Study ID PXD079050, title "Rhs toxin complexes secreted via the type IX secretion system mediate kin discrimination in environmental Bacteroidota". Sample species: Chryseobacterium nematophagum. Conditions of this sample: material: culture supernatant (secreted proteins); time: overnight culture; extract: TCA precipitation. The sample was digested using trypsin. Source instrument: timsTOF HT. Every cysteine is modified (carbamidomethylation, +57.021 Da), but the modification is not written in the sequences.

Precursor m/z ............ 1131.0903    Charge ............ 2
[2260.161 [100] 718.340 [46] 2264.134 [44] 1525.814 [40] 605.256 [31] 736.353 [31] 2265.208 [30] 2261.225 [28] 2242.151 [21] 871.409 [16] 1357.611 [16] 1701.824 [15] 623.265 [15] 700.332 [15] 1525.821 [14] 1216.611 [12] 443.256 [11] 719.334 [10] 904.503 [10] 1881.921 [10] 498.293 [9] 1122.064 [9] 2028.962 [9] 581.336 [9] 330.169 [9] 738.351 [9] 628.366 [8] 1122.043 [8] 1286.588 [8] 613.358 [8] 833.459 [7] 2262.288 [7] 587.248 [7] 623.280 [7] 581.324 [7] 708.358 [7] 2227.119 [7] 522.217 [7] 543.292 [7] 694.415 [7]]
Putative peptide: DSFTATLPLVEEYTIGLTYK, probability 90%
Chemical formula: C105H161N21O34
Error: +6.4 ppm
Observed mass: 2260.166 Da
Assignments:
522.217 b5
581.324 y5
605.256 b6-H2O
623.265 b6
694.415 y6
708.358 a7
718.340 b7-H2O
736.353 b7
1122.064 p-H2O(2+)
1216.611 y10
1525.814 y13